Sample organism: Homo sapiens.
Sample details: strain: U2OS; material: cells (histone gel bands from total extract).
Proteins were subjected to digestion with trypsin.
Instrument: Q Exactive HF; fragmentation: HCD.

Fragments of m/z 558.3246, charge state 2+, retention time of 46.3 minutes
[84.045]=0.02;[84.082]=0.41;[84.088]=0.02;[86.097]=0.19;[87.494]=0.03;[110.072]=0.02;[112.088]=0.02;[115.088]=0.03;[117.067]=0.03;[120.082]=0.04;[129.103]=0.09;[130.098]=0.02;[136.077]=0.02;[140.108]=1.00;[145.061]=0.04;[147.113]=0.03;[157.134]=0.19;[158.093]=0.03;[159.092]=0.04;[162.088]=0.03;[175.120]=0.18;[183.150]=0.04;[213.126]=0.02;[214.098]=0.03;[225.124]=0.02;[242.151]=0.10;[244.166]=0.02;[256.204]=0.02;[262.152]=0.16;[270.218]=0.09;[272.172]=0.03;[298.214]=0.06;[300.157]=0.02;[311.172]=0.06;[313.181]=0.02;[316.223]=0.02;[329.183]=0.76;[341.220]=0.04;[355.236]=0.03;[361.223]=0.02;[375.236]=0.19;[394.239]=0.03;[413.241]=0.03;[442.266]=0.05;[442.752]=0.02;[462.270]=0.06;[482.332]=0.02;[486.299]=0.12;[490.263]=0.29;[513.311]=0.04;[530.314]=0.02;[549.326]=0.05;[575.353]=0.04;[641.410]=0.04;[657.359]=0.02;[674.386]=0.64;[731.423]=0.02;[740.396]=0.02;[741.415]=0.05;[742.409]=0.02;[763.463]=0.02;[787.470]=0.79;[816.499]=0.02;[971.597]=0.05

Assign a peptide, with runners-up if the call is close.
SGK(+56.03)LK(+56.03)DLSR
P(correct): 0.90
Lower-ranked matches: none close

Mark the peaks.
86.097 imm L/I
112.088 imm R-NH3
117.067 a2
145.061 b2
158.093 y1-NH3
175.120 y1
213.126 b4-NH3++
242.151 internal-GK(+56.03)
262.152 y2
270.218 internal-K(+56.03)L-CO
298.214 internal-K(+56.03)L
300.157 internal-K(+56.03)D
311.172 b3-H2O
329.183 b3
355.236 internal-GK(+56.03)L
375.236 y3
394.239 y6++
413.241 internal-LK(+56.03)D
442.266 b4
462.270 b8-H2O++
482.332 internal-K(+56.03)LK(+56.03)
486.299 y7++
490.263 y4
549.326 p-H2O++
657.359 y5-NH3
674.386 y5
741.415 b6
787.470 y6
971.597 y7

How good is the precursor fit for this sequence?
Compared with the calculated m/z (558.3246), the error amounts to 0.0 ppm.

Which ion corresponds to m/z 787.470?
m/z 787.470, ion y6, the last 6 residues (LKDLSR), charge 1+.

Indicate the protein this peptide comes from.
Fatty acid synthase (FASN, P49327), residues 51 to 59.